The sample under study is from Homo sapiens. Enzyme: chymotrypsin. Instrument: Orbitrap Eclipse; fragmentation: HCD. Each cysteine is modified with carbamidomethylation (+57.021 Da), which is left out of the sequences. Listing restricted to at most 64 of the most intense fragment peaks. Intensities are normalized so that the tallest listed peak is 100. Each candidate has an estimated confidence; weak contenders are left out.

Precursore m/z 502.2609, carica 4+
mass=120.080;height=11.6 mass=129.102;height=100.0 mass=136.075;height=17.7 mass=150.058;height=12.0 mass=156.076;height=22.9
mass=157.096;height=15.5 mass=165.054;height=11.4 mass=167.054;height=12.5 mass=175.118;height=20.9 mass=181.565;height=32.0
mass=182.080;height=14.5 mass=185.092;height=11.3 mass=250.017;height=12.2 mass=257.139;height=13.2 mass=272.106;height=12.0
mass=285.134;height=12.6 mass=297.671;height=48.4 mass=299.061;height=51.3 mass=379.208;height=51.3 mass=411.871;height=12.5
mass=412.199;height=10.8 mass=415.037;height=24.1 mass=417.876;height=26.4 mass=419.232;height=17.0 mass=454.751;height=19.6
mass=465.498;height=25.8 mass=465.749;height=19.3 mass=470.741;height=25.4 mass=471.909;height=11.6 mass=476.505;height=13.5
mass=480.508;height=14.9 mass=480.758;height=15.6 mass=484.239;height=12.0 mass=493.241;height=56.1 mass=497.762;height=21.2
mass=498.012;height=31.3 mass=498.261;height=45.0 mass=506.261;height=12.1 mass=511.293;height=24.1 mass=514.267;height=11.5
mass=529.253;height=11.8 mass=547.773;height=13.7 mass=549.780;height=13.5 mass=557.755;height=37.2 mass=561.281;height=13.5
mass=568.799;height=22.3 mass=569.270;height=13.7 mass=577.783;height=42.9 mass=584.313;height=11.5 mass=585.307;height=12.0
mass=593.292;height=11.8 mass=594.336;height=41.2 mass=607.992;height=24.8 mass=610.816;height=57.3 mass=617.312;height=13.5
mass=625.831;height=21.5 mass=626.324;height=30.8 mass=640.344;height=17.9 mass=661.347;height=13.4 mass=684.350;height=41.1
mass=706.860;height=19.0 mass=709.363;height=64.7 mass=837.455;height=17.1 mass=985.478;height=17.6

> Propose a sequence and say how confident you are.
SPKRDTANDLAKDSKGRF
Estimated confidence: 90%

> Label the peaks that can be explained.
Imm-F (120.080), b3^2 (157.096), b2 (185.092), y5^2 (297.671), y3 (379.208), y7^2 (419.232), y8^2 (454.751), y17^4 (480.508), y17^4 iso1 (480.758), b9-H2O^2 (484.239), b9^2 (493.241), precursor-H2O^4 (497.762), precursor-NH3^4 (498.012), precursor-NH3^4 iso1 (498.261), y9^2 (511.293), b10^2 (549.780), y10^2 (568.799), b5 (584.313), b11^2 (585.307), y5 (594.336), y16^3 (607.992), y11-NH3^2 (617.312), y11^2 (625.831), y17^3 (640.344), y12^2 (661.347), b13^2 (706.860), y6 (709.363), y7 (837.455), b9 (985.478)